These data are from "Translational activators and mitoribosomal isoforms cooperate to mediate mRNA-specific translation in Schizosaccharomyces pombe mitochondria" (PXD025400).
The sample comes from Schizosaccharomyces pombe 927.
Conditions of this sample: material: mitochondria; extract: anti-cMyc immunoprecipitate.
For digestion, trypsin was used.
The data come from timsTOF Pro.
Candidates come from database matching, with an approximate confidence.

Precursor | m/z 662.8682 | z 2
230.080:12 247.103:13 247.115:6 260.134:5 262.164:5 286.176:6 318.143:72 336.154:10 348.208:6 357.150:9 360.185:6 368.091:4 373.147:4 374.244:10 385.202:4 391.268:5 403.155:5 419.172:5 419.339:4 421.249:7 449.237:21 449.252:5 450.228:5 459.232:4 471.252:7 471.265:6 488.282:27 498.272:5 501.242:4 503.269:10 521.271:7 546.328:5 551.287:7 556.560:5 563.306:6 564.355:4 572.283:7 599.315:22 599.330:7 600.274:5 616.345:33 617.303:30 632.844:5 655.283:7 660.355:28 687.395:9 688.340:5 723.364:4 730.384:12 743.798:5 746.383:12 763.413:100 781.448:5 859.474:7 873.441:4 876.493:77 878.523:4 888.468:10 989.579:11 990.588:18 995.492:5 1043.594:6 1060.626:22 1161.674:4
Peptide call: YTALLFQNNLK
P(correct): 0.99
Could also be: none
Mods: none
Mass error: +2.4 ppm
Share of listed intensity explained: 60%
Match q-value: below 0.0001
Observed mass: 1323.722 Da
Stretches of unproven order: N9-K11
Annotation:
- 247.103: b2-H2O
- 286.176: int. TAL
- 318.143: b3-H2O
- 336.154: b3
- 357.150: int. QNN
- 374.244: y3
- 421.249: a4
- 449.237: b4
- 471.252: y4-NH3
- 488.282: y4
- 599.315: y5-NH3
- 616.345: y5
- 746.383: y6-NH3
- 763.413: y6
- 859.474: y7-NH3
- 876.493: y7
- 989.579: y8
- 1043.594: y9-NH3
- 1060.626: y9
- 1161.674: y10